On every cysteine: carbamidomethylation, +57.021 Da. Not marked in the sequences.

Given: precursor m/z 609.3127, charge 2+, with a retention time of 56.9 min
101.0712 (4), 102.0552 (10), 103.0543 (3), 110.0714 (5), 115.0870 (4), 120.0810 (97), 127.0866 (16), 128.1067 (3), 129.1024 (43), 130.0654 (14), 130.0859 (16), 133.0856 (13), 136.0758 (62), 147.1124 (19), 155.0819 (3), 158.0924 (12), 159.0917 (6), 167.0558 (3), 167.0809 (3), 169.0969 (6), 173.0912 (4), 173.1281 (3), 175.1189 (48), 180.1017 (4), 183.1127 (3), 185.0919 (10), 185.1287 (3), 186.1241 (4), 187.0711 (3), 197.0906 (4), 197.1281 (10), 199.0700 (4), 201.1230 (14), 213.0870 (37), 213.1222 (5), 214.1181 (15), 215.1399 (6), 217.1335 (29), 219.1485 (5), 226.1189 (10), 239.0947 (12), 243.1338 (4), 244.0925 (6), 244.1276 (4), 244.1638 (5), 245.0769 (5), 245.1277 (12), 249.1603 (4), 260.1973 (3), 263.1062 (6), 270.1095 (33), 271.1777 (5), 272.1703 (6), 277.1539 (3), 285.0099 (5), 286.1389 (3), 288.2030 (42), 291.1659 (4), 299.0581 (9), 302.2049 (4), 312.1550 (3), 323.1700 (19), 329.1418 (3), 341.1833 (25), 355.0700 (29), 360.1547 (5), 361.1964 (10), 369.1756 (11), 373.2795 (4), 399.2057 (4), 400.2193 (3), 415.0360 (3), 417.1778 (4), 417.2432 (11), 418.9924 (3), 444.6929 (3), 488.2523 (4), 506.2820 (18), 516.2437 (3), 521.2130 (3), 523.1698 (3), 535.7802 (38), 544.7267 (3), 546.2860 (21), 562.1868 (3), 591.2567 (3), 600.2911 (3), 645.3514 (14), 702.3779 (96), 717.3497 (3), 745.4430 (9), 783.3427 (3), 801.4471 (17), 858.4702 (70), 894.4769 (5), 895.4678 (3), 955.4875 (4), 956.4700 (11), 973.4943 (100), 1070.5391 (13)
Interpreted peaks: y9+ = 973.4943, F immonium = 120.0810, y6+ = 702.3779, y8+ = 858.4702, y1+ = 175.1189, y2+ = 288.2030, y10++ = 535.7802, internal-PN[Deamidated] = 213.0870, internal-PN[Deamidated]G = 270.1095, a2+ = 217.1335, y4+ = 546.2860, y7+ = 801.4471, internal-GVG = 214.1181, y5+ = 645.3514, y10+ = 1070.5391, y1-NH3+ = 158.0924, b2+ = 245.1277, y3+ = 417.2432, y9-NH3+ = 956.4700, internal-PN[Deamidated]GV = 369.1756, E immonium = 102.0552, internal-PN[Deamidated]-CO = 185.0919, internal-EL-CO = 215.1399, y2-NH3+ = 271.1777, b3+ = 360.1547, b4+ = 417.1778, a5+ = 488.2523, y9-H2O+ = 955.4875, internal-EL = 243.1338, y3-NH3+ = 400.2193, internal-GVE = 286.1389, b5+ = 516.2437
First choice: FPN[Deamidated]GVGVEELR
Match confidence: very strong, 99%
Molecular formula: C54H84N14O18
Calculated mass: 1216.6088 Da
Matched intensity: 59%
Bonds covered: 10 of 10
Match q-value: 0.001
Protein: Uncharacterized protein (PTTT1_LOCUS6283, A0A8J9X0Y9)
Observed mass: 1216.611 Da
Order taken from the database: none

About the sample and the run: Sample: Phaeodactylum tricornutum. The sample: strain: Pt1 CCMP2561; material: cells; time: 7 days. Digestion was done with trypsin. The mass spectrometer used was Q Exactive HF, with HCD as the fragmentation method.